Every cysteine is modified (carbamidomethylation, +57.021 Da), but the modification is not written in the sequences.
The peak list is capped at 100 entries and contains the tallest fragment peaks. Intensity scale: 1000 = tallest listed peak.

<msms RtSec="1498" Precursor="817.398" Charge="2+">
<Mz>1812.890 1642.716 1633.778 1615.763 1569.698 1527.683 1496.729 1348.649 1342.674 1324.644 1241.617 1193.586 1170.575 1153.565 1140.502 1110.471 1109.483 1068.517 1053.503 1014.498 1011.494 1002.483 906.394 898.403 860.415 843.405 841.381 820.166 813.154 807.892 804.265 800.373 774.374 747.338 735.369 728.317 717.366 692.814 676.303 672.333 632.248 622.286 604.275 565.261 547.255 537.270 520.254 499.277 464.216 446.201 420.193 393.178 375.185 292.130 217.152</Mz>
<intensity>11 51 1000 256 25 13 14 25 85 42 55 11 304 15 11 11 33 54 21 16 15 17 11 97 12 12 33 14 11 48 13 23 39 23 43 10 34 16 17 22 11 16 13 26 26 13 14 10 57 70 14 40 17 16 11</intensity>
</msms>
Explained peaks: 774.374 [y6] | 1002.483 [y8 +DI] | 537.270 [y9^2+ +A] | 1170.575 [y10 +P] | 1241.617 [y11 +A] | 1342.674 [y12 +T] | 292.130 [b2 +YQ] | 393.178 [b3 +T] | 464.216 [b4 +A] | 747.338 [b7 +PAD] | 860.415 [b8 +I] | 1153.565 [y10-NH3] | 1324.644 [y12-H2O] | 446.201 [b4-H2O] | 843.405 [b8-NH3] | 1633.778 [precursor]
Top hit: YQTAPADIENELNR
Match probability: 0.99
Chemical formula: C69H108N20O26
Calculated mass: 1632.7744 Da
Cleavages seen: 7 of 13
Neutral mass: 1632.781 Da
Order taken from the database: Y1-Q2, E9-R14

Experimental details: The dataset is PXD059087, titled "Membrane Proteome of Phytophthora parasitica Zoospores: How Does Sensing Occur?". Sample from Phytophthora nicotianae. The sample: material: zoospore cell body membrane fraction; time: zoospore stage; medium: V8 liquid medium, then 2% water agar for 7 days, zoospores released in water; extract: membrane-enriched (Mem-PER), SDS-PAGE gel band in-gel tryptic digest. Protein cleavage by trypsin. Instrument: timsTOF Pro.